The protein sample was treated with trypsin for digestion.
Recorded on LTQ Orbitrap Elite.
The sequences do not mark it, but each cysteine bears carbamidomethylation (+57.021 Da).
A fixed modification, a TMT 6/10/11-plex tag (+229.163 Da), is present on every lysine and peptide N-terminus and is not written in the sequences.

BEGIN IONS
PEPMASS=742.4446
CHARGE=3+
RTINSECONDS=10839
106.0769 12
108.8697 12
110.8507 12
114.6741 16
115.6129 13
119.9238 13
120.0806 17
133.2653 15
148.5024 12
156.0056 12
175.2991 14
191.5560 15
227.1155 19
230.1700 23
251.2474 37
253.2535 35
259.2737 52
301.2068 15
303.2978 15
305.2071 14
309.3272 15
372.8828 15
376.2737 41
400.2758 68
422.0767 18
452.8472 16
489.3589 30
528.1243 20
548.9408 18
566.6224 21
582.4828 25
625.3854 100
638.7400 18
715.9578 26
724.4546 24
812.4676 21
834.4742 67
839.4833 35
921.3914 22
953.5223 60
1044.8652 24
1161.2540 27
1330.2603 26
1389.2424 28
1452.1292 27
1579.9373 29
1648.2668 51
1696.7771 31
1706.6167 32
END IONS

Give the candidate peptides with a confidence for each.
AVPAGVDNLILVSEEIK
How sure: 0.99

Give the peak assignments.
intact tag = 230.1700; b1 = 301.2068; y1 = 376.2737; b2 = 400.2758; y2 = 489.3589; b5 = 625.3854; b6 = 724.4546; y5 = 834.4742; b7 = 839.4833; b8 = 953.5223